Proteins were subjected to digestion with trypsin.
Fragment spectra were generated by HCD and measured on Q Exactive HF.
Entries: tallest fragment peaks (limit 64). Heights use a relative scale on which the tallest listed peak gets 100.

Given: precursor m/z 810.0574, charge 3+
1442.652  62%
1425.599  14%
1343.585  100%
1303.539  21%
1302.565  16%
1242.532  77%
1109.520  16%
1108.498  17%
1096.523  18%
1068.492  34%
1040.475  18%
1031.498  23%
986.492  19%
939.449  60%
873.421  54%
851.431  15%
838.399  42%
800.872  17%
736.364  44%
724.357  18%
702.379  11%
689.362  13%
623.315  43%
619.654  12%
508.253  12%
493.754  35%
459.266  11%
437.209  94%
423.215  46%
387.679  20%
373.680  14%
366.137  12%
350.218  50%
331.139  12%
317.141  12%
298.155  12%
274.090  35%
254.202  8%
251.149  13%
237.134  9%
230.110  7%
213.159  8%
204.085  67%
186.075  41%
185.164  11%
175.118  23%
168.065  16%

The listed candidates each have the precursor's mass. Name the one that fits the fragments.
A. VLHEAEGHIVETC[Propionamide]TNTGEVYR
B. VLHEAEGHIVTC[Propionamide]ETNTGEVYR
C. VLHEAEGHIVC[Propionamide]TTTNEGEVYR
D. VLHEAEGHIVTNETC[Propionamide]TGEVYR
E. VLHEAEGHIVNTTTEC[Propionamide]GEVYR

(B)
Series b and y, matched ions: 15 for A, 17 for B, 13 for C, 14 for D and 12 for E.

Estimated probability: 0.99
Marked peaks:
* 175.118 = y1
* 185.164 = a2
* 213.159 = b2
* 251.149 = internal LH
* 350.218 = b3
* 437.209 = b8 2+
* 493.754 = b9 2+
* 623.315 = y5
* 724.357 = y6
* 736.364 = b7
* 838.399 = y7
* 873.421 = b8
* 939.449 = y8
* 986.492 = b9
* 1068.492 = y9
* 1108.498 = y19 2+
* 1242.532 = y10
* 1343.585 = y11
* 1442.652 = y12